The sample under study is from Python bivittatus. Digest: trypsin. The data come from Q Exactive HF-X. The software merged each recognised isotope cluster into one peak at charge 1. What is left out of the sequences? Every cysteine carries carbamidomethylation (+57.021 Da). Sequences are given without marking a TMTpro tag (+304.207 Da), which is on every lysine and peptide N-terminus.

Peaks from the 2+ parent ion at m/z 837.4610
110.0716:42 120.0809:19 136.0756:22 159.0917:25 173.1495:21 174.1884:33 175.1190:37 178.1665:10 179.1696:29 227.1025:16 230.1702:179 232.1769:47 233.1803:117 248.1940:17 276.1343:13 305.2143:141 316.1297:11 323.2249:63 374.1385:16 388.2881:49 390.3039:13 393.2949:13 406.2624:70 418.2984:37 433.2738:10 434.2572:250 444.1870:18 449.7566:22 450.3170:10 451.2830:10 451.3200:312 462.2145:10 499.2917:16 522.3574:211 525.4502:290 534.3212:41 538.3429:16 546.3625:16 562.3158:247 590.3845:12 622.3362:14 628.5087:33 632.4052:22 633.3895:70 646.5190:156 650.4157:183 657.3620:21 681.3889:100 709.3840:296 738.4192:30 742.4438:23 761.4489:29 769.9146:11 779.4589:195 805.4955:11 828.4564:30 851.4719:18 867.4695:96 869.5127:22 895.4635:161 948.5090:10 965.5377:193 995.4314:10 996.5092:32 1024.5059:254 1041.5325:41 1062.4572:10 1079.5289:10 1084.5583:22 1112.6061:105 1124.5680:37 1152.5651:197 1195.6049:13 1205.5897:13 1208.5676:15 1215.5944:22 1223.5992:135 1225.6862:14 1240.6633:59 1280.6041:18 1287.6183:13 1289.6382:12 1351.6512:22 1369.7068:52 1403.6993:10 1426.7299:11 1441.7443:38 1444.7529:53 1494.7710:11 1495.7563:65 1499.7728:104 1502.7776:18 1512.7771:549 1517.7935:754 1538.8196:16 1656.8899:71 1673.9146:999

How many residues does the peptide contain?
8 residues.

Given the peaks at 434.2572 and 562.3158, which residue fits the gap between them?
The spacing comes out at 128.0586. That corresponds to glutamine (Q), residue mass 128.0586.

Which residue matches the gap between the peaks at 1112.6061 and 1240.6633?
The difference is 128.0572, which corresponds to glutamine (Q), residue mass 128.0586.

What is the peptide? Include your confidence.
#1 EQFWEQAK: 0.99

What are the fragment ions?
  120.0809 F immonium
  159.0917 W immonium
  305.2143 cleaved tag
  406.2624 a1
  434.2572 b1
  444.1870 internal WEQ
  451.3200 y1
  462.2145 internal QFW
  522.3574 y2
  534.3212 a2
  562.3158 b2
  632.4052 y3-H2O
  633.3895 y3-NH3
  650.4157 y3
  681.3889 a3
  709.3840 b3
  761.4489 y4-H2O
  779.4589 y4
  828.4564 precursor-H2O++
  867.4695 a4
  895.4635 b4
  948.5090 y5-NH3
  965.5377 y5
  996.5092 a5
  1024.5059 b5
  1112.6061 y6
  1124.5680 a6
  1152.5651 b6
  1195.6049 a7
  1205.5897 b7-H2O
  1223.5992 b7
  1240.6633 y7
  1673.9146 precursor

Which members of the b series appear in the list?
b1, b2, b3, b4, b5, b6 and b7.

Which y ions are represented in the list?
y1, y2, y3, y4, y5, y6 and y7.

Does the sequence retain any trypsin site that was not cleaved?
It has none.